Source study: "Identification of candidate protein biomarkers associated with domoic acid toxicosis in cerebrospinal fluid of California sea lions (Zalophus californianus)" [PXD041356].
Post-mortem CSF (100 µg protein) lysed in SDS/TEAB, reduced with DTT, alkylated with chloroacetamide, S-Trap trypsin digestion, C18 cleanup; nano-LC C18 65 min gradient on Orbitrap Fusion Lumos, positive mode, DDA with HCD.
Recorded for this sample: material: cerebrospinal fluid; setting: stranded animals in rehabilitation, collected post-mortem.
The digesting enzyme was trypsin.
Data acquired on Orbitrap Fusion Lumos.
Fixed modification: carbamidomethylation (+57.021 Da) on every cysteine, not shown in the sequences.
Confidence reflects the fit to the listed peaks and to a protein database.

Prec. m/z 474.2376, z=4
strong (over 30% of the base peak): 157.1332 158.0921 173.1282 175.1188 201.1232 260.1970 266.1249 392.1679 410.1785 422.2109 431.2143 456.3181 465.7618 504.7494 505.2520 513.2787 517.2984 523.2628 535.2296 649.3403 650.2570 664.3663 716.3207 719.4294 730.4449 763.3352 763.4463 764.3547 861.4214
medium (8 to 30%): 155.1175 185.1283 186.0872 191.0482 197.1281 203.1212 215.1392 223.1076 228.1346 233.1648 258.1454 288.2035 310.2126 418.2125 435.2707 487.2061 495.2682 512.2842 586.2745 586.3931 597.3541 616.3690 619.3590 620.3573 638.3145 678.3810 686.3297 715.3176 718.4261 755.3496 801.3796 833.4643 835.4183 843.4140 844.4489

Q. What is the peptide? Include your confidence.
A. HQGSLYSLFPDHHVEK
Assignment confidence: 99%

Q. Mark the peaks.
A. y7+ (861.4214), b5-H2O+ (505.2520), b5+ (523.2628), y7++ (431.2143), b4+ (410.1785), y5+ (649.3403), b4-H2O+ (392.1679), b2+ (266.1249), y8++ (504.7494), y7-H2O++ (422.2109), a5+ (495.2682), int(PDHHVE) (715.3176), int(PDHHV) (586.2745), y4+ (512.2842), b14-NH3++ (801.3796), b6+ (686.3297), y2-H2O+ (258.1454), y7-H2O+ (843.4140), b7-H2O+ (755.3496), int(PDHH) (487.2061)

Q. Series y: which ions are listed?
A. y4, y5, y7 and y8.

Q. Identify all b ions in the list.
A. b2, b4, b5 and b6.

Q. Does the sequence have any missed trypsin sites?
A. The peptide contains none.